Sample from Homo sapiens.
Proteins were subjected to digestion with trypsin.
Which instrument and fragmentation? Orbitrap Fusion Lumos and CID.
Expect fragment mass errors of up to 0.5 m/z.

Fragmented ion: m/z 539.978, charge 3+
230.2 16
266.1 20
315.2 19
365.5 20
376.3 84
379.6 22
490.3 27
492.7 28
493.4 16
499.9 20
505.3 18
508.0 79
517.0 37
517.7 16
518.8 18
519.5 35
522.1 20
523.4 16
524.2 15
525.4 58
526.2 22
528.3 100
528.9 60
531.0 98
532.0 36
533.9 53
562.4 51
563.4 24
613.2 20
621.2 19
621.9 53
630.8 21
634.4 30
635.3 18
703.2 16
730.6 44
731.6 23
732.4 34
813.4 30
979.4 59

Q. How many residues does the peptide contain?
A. Peptide length = 9 residues.

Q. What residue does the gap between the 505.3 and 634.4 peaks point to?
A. Peak-to-peak difference 129.1; matches glutamate (E), residue mass 129.0.

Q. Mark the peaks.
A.
mz,ion
376.3,y_1+ +K(tmt)
505.3,y_2+ +E
634.4,y_3+ +E
630.8,y_8++
315.2,b_3++ +(tmt)-QRD
379.6,b_4++ +E
492.7,b_6++ +LI
621.9,b_8++ +EE
533.9,parent-H2O+++

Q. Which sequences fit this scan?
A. (tmt)-QRDELIEEK(tmt)
Confidence in the match: 99%

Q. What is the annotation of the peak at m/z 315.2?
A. It is b_3++ at m/z 315.2: the first 3 residues (QRD), charge 2+.

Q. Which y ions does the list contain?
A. y1, y2, y3 and y8.

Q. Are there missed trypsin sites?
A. 1 found, after R2.

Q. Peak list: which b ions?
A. b3, b4, b6 and b8.